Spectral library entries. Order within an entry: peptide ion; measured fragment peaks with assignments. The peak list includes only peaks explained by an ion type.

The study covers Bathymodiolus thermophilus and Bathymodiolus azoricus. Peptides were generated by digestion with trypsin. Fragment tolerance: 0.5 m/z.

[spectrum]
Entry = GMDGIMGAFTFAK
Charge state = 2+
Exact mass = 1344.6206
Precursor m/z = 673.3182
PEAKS
304.26[8] "b3";361.25[10] "b4"
365.34[8] "y3";446.33[12] "a5"
456.24[8] "b5-H2O";466.42[8] "y4"
474.36[39] "b5";475.34[6] "b5 isotope"
587.36[8] "b6-H2O";605.32[36] "b6"
613.35[18] "y5";664.51[19] "precursor-H2O++"
733.27[9] "b8";741.47[54] "y7"
742.44[19] "y7 isotope";872.47[100] "y8"
873.50[63] "y8 isotope";880.66[9] "b9"
963.57[7] "b10-H2O";981.50[6] "b10"
985.51[7] "y9";1128.68[5] "b11"
1157.57[5] "y11"
Estimated probability: 99%